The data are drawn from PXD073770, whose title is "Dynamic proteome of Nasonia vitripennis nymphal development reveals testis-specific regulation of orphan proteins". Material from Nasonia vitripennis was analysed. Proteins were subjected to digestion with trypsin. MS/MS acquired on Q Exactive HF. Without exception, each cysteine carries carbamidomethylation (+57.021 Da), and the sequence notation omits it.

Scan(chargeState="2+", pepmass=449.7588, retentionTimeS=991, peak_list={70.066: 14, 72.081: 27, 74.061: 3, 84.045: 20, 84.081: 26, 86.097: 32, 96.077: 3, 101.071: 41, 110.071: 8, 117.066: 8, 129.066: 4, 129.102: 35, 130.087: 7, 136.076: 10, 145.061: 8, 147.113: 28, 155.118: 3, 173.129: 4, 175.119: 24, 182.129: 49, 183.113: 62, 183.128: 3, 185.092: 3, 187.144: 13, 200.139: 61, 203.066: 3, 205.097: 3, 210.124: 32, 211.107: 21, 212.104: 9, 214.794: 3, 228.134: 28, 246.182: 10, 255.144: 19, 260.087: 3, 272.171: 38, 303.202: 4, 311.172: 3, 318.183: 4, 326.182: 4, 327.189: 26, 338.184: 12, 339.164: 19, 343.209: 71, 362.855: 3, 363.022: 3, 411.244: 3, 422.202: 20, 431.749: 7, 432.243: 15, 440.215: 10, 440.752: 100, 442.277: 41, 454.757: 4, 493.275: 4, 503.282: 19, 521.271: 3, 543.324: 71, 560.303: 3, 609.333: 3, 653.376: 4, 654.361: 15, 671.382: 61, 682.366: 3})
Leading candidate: QVQTVAPR [0.99]
PTMs: none; Molecular formula: C38H67N13O12; Precursor error: -0.2 ppm; Precursor neutral mass: 897.503 Da; Order not shown by the fragments: Q1-V2
Peak assignments:
imm(P): 70.066
imm(V): 72.081
imm(T): 74.061
imm(Q-NH3): 84.045
a1: 101.071
y1: 175.119
a2: 200.139
b2-H2O: 210.124
b2-NH3: 211.107
b2: 228.134
y2-NH3: 255.144
y2: 272.171
y3-NH3: 326.182
y6-H2O++: 327.189
b3-H2O: 338.184
b3-NH3: 339.164
y3: 343.209
b4-NH3: 440.215
parent-H2O++: 440.752
y4: 442.277
y5: 543.324
b6-H2O: 609.333
y6-H2O: 653.376
y6-NH3: 654.361
y6: 671.382